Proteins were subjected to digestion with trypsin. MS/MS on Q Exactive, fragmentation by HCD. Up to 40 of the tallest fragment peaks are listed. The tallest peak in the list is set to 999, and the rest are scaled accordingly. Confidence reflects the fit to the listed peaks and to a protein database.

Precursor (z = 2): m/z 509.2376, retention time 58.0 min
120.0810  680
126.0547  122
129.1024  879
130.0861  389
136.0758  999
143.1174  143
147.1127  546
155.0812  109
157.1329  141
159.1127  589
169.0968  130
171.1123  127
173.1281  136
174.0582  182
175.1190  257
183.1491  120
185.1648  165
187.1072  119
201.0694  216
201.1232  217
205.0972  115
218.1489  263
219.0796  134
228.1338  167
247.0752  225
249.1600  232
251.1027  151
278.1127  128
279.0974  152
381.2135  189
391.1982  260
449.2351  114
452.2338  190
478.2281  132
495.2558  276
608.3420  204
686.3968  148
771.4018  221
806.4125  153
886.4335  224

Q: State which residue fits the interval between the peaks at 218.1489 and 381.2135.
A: Subtraction gives 163.0646, which matches the residue mass of tyrosine (Y) (163.0633).

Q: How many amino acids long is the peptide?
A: Length: 8 residues.

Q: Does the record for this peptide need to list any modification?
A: No, none to report.

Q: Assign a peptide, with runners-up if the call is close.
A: MDYLNYAK 99%

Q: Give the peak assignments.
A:
- 129.1024: y1-H2O+
- 130.0861: y1-NH3+
- 136.0758: Imm-Y
- 147.1127: y1+
- 201.1232: y2-NH3+
- 218.1489: y2+
- 219.0796: a2+
- 228.1338: internal LN
- 247.0752: b2+
- 251.1027: internal DY-CO
- 278.1127: internal NY
- 279.0974: internal DY
- 381.2135: y3+
- 391.1982: internal YLN
- 478.2281: y4-NH3+
- 495.2558: y4+
- 608.3420: y5+
- 771.4018: y6+
- 886.4335: y7+

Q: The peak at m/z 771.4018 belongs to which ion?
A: The peak at m/z 771.4018 is y6+: the last 6 residues (YLNYAK), charge 1+.